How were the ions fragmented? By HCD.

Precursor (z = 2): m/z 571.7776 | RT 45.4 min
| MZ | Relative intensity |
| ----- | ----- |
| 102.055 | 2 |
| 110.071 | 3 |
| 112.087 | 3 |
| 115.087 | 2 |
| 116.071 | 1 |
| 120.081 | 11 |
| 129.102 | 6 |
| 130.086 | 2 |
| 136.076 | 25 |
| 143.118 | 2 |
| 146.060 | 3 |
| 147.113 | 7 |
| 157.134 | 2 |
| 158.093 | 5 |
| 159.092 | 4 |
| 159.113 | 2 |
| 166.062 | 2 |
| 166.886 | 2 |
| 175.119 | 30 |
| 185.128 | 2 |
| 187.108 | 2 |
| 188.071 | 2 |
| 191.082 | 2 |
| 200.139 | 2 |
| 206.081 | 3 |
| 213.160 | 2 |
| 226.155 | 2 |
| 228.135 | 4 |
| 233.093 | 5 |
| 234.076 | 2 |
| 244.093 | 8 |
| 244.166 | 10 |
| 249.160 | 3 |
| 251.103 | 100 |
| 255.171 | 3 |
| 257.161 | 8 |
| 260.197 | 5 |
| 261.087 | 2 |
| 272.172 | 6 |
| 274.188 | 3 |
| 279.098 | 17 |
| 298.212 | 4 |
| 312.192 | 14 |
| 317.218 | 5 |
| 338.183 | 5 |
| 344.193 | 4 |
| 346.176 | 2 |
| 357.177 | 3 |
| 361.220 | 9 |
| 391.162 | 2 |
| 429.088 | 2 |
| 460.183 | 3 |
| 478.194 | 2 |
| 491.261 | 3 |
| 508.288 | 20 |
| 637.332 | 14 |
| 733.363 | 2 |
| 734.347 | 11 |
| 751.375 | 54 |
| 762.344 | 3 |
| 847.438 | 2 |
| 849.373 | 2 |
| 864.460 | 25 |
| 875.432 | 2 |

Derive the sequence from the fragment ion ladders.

With m/z 571.7776 and charge 2+, the precursor has a neutral mass of 1141.541 Da.

y series, C-terminal end first, starting from the mass of water plus a proton (19.018):
y1 175.119: +156.101 = R
y2 274.188: +99.069 = V
y3 361.220: +87.032 = S
y4 508.288: +147.068 = F
y5 637.332: +129.044 = E
y6 751.375: +114.043 = N
y7 864.460: +113.085 = L/I
What is left from the last y ion to MH+: 278.09 = a gap consistent with D + Y, or M + M(+15.99)

What the steps support is <gap 278.09>LNEFSVR; they leave the rest open. I and L are not distinguished.

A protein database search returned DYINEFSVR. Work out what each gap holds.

DY accounts for the 278.09 gap (calc. 278.090).
The peptide's calculated mass is 1141.540 Da.

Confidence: almost certain
Ions assigned: 175.119 is y1; 274.188 is y2; 361.220 is y3; 508.288 is y4; 637.332 is y5; 751.375 is y6; 864.460 is y7; 279.098 is b2; 158.093 is y1-NH3; 257.161 is y2-NH3; 344.193 is y3-NH3; 491.261 is y4-NH3; 733.363 is y6-H2O; 734.347 is y6-NH3; 847.438 is y7-NH3; 261.087 is b2-H2O; 251.103 is a2; 159.113 is internal SV-CO; 187.108 is internal SV; 200.139 is internal IN-CO; 228.135 is internal IN; 244.093 is internal NE; 357.177 is internal INE; 391.162 is internal NEF; 478.194 is internal NEFS; 102.055 is immonium E; 112.087 is immonium R-NH3; 120.081 is immonium F; 136.076 is immonium Y